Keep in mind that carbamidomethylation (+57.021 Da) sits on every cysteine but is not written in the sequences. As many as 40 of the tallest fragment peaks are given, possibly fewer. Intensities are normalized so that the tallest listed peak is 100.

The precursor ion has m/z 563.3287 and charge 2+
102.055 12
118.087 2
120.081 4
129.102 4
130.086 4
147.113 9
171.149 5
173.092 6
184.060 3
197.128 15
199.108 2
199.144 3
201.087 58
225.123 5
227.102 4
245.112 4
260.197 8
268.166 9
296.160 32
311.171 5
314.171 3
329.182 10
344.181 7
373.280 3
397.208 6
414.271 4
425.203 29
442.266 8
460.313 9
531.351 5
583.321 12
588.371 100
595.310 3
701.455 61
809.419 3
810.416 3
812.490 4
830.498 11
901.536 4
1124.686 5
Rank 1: [Gln->pyro-Glu]-QIAEIGASLIK
Estimated confidence: 0.99
PTMs: cyclisation to pyroglutamate on the N-terminus | Chemical formula: C51H88N12O16 | Precursor error: -1.1 ppm | Intensity explained: 86% | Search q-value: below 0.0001 | Neutral mass: 1124.643 Da | Residues whose order the peaks leave open: Q1-I2
Annotation: 588.371 [y6]; 701.455 [y7]; 201.087 [int AE]; 296.160 [b3]; 425.203 [b4]; 197.128 [a2]; 102.055 [immonium E]; 830.498 [y8]; 329.182 [int IGAS]; 147.113 [y1]; 268.166 [a3]; 460.313 [y4]; 442.266 [y9-H2O^2+]; 260.197 [y2]; 397.208 [a4]; 173.092 [int AE-CO]; 531.351 [y5]; 225.123 [b2]; 812.490 [y8-H2O]; 130.086 [y1-NH3]; 901.536 [y9]; 129.102 [y1-H2O]; 595.310 [b6]; 314.171 [int IAE]; 373.280 [y3]

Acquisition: Organism of origin: Escherichia coli. Recorded for this sample: strain: chi1488 (minicell-producing); material: minicells (cell poles); extract: anti-GFP pull-down of MS2-GFP-bound RNA, on-bead tryptic digest. The digest was prepared with trypsin. Note that the instrument was Q Exactive Plus. Fragment peaks have been charge-reduced to 1+ wherever their charge could be determined.